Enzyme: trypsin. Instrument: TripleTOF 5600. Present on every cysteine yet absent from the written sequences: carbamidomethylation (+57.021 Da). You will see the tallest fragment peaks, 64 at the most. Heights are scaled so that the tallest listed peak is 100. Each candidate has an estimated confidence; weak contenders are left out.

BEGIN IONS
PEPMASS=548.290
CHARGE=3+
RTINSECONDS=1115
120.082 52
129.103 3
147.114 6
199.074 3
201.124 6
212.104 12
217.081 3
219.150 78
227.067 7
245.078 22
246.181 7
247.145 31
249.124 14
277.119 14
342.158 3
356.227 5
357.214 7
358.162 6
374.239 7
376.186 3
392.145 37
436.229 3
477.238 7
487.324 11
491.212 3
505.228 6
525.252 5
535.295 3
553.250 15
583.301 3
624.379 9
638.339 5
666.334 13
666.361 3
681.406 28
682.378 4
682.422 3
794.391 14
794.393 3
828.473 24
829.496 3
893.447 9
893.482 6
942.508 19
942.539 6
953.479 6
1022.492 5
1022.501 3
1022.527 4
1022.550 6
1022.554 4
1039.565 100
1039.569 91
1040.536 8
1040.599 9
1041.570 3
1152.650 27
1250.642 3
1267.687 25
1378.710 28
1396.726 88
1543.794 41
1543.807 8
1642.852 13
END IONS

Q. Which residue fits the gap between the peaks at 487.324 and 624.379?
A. A difference of 137.055 is observed; it matches histidine (H), residue mass 137.059.

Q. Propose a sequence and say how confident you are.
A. VFEDLPNFGHIQVK
Conf.: 0.99

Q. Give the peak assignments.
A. {"1039.569": "y9", "1396.726": "y12", "219.150": "a2", "120.082": "F immonium", "1543.794": "y13", "392.145": "internal FED", "247.145": "b2", "681.406": "y6", "1378.710": "y12-H2O", "1152.650": "y10", "1267.687": "y11", "828.473": "y7", "245.078": "internal ED", "942.508": "y8", "553.250": "internal PNFGH", "249.124": "internal FE-CO", "277.119": "internal FE", "666.334": "internal PNFGHI", "1642.852": "precursor", "212.104": "internal PN", "487.324": "y4", "624.379": "y5", "374.239": "y3", "227.067": "internal ED-H2O", "357.214": "y3-NH3", "246.181": "y2", "1022.550": "y9-NH3", "358.162": "internal EDL", "147.114": "y1", "505.228": "internal FEDL", "356.227": "y3-H2O", "376.186": "b3", "436.229": "internal GHIQ", "217.081": "internal ED-CO", "491.212": "b4", "129.103": "y1-H2O", "342.158": "internal FGH", "1250.642": "y11-NH3"}

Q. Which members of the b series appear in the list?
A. b2, b3 and b4.

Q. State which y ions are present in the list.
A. y1, y2, y3, y4, y5, y6, y7, y8, y9, y10, y11, y12 and y13.

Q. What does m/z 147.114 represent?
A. m/z 147.114, ion y1, the last residue (K), charge 1+.

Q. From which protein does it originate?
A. Hemocyanin subunit L2 (C7M84_018733, A0A423SGU8), residues 1313 to 1326 (not unique: other genes encoding it, 10).